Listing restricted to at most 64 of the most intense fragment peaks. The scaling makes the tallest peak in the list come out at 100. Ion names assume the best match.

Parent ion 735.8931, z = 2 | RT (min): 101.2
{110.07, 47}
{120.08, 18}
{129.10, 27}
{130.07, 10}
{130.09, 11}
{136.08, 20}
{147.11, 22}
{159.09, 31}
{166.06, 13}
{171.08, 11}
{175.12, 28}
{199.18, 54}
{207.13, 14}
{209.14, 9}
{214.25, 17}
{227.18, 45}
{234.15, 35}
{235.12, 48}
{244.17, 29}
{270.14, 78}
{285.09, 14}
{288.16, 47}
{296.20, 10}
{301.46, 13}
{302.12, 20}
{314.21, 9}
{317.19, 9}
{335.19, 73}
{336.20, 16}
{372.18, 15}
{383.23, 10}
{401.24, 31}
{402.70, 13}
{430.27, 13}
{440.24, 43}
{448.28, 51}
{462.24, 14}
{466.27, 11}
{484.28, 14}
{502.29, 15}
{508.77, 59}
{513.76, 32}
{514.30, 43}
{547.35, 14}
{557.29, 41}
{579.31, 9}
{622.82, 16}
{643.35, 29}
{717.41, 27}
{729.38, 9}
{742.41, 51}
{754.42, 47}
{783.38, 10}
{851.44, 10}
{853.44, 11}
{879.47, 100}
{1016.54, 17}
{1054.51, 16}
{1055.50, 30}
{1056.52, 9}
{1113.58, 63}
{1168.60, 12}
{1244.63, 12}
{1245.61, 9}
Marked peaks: 175.12 y1 | 514.30 y4 | 643.35 y5 | 742.41 y6 | 879.47 y7 | 440.24 y7++ | 1016.54 y8 | 508.77 y8++ | 1113.58 y9 | 557.29 y9++ | 1244.63 y10 | 622.82 y10++ | 227.18 b2 | 729.38 b6 | 199.18 a2 | 372.18 int. PHH | 110.07 immonium H
Suggested sequence: IIMPHHVEPLER (prob. 0.99)
Mods: none
Molecular formula: C66H107N19O17S
Calculated monoisotopic mass: 1469.7813 Da
Error: -6.6 ppm
Share of listed intensity explained: 40%
Cleavages seen: 8 of 11
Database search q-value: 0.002
Order taken from the database: P9-E11

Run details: Species: Sus scrofa domesticus. The digest was prepared with trypsin. The instrument was Q Exactive HF, and the fragmentation method was HCD.